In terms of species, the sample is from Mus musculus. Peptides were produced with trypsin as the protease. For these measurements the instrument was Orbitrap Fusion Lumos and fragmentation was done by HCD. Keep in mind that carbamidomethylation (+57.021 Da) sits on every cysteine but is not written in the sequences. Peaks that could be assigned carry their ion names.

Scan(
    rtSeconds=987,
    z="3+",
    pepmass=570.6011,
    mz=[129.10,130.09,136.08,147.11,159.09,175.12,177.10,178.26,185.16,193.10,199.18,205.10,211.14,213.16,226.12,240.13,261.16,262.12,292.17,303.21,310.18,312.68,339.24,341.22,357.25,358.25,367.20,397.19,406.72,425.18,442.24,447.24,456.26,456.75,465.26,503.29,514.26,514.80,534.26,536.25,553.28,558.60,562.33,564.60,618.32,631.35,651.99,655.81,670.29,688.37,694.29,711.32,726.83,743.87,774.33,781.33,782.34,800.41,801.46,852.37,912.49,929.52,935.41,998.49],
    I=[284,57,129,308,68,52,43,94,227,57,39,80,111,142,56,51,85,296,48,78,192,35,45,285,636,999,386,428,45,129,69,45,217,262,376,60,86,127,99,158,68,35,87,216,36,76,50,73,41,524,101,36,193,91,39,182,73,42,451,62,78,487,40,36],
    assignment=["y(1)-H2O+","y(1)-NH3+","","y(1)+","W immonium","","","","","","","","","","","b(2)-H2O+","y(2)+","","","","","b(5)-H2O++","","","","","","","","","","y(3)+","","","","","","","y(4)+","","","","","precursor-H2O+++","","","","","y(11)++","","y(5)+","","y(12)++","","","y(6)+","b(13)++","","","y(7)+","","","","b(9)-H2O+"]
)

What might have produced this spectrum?
EKIRDESASCSWNK, secure
Looks chimeric with: LVQLGQAEKR (2+), giving y(1)+ 175.12, b(2)+ 213.16, y(2)+ 303.21, b(3)+ 341.22, y(4)+ 503.29, y(5)+ 631.35, y(6)+ 688.37, y(7)+ 801.46, y(8)+ 929.52